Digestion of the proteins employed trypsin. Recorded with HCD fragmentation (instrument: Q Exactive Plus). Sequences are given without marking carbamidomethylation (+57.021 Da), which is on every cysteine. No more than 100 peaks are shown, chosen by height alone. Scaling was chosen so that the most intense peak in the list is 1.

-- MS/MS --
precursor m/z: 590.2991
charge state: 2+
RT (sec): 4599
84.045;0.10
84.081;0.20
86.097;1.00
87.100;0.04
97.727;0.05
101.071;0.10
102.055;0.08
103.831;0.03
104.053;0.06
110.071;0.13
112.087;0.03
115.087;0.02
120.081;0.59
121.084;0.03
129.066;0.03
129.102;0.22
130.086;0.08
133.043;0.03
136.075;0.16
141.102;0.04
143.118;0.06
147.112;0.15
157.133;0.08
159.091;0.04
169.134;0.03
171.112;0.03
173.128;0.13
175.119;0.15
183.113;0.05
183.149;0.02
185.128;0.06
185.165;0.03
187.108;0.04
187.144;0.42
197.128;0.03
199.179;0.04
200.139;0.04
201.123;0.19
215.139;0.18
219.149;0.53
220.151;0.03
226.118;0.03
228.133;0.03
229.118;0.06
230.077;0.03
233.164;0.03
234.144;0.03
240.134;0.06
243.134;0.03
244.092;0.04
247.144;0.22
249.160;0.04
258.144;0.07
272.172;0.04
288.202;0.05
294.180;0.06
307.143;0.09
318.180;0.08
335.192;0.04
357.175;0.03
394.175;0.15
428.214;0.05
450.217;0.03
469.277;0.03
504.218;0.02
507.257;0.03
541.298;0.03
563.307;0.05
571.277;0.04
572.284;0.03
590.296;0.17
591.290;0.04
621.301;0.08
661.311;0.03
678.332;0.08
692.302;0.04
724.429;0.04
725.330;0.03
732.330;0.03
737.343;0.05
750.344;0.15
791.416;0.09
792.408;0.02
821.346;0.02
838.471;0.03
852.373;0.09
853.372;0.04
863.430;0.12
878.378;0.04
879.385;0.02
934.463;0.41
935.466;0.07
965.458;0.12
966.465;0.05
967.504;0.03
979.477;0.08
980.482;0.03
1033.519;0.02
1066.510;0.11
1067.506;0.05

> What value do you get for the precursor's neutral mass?
Applying (m/z − 1.00728) × 2 yields 1178.584 Da.

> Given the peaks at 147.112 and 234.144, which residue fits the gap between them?
The interval measures 87.032 and matches serine (S), residue mass 87.032.

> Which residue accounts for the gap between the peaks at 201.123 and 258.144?
The interval measures 57.021 and matches glycine (G), residue mass 57.021.

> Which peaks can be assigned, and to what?
- 84.081: immonium K-17
- 86.097: immonium L/I
- 87.100: immonium L/I isotope
- 104.053: immonium M
- 129.102: y1-18
- 130.086: y1-17
- 147.112: y1
- 173.128: a2
- 183.113: b2-18
- 201.123: b2
- 234.144: y2
- 240.134: b3-18
- 258.144: b3
- 335.192: y3
- 450.217: y4
- 563.307: y5
- 590.296: prec(2+)
- 661.311: y6-17
- 678.332: y6
- 791.416: y7
- 979.477: y9
- 980.482: y9 isotope
- 1066.510: y10
- 1067.506: y10 isotope

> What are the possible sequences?
ISGMIDLDTSK (confidence 99%)
Probable co-eluting peptide: FVALENISCK (2+, m/z 590.81): b2 247.144, y2 307.143, b3 318.180, y3 394.175, y4 507.257, y5 621.301, y6 750.344, y7 863.430, y8 934.463